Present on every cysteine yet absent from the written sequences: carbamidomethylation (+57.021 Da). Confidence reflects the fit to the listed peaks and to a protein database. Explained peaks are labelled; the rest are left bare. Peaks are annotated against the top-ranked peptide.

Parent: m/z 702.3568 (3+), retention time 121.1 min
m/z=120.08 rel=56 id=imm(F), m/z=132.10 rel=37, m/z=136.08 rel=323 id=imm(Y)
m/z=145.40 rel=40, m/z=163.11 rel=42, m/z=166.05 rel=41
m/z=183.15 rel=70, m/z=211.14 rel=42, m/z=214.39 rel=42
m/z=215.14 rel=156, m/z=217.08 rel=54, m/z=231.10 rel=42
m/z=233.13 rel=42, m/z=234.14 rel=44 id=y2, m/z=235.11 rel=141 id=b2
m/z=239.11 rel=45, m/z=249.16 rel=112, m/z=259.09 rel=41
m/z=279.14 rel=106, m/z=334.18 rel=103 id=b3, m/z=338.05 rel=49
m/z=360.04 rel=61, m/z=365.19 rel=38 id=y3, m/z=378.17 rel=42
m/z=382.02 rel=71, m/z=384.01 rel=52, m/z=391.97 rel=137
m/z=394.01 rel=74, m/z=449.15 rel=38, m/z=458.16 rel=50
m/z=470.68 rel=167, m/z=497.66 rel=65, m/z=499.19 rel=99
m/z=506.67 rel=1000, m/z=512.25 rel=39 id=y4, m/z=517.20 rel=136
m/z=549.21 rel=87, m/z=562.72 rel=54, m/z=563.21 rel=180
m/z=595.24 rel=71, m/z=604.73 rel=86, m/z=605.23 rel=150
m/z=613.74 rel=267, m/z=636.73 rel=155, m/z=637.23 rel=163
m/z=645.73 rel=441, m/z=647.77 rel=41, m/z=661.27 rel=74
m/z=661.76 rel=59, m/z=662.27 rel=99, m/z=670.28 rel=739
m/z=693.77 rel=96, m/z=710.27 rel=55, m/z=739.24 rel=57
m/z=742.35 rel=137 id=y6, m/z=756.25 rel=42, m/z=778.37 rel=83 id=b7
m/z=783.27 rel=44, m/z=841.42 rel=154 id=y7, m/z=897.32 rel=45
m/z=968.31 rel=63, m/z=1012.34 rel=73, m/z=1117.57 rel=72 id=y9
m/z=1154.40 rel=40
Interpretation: YAVVSEEPIYIVTEFMSK
Confidence: highly likely
Runners-up: n/a
Modifications: none
Chemical formula: C98H149N19O30S
Precursor mass error: +2.2 ppm
Explained intensity: 16%
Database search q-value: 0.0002
Source protein: Tyrosine-protein kinase Yes (YES1, P07947)
Position in protein: 336-353
Precursor neutral mass: 2104.049 Da
Order not shown by the fragments: Y1-A2, V4-E7, P8-I9, Y10-I11, T13-E14, S17-K18

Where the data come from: This sample is of Homo sapiens origin. Digestion of the proteins employed trypsin. Note that the data were acquired on Q Exactive HF with HCD fragmentation.